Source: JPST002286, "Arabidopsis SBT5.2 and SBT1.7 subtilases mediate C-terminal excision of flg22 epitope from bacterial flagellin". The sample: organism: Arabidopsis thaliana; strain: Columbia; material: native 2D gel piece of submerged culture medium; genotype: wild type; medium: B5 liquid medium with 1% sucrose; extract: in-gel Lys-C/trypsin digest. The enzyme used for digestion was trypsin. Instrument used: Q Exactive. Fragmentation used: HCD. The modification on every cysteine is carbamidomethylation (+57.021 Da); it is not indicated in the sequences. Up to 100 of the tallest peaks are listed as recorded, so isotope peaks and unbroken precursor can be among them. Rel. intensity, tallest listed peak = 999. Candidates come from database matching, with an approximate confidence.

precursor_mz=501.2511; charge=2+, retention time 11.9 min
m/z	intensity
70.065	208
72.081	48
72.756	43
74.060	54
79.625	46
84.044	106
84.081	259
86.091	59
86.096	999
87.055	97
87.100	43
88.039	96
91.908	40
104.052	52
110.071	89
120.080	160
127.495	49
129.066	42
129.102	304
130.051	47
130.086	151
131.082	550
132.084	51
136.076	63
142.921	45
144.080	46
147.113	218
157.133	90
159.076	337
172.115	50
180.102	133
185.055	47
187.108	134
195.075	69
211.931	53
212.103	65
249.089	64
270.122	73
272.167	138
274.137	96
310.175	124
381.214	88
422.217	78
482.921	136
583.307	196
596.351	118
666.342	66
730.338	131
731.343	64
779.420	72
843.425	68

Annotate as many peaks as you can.
147.113 y1; 310.175 y2; 381.214 y3; 583.307 y5; 730.338 y6; 843.425 y7; 422.217 y7(2+); 159.076 b2; 129.102 y1-18; 130.086 y1-17; 666.342 y6-64; 131.082 a2; 249.089 internal-M(ox)T; 274.137 internal-TTA; 74.060 imm(T); 84.081 imm(K-17); 86.096 imm(L/I); 104.052 imm(M); 136.076 imm(Y); 87.100 imm(L/I)+i; 132.084 a2+i; 731.343 y6+i

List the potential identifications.
SALM(ox)TTAYK
How sure: 0.99

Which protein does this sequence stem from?
Subtilisin-like protease SBT1.7 (SBT1.7, O65351, Arabidopsis thaliana), residues 569 to 577; the same sequence is also encoded elsewhere (other genes: 4).

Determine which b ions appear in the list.
b2.

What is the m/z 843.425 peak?
The ion y7 accounts for m/z 843.425: the last 7 residues (LMTTAYK), charge 1+.

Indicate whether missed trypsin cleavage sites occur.
The peptide contains none.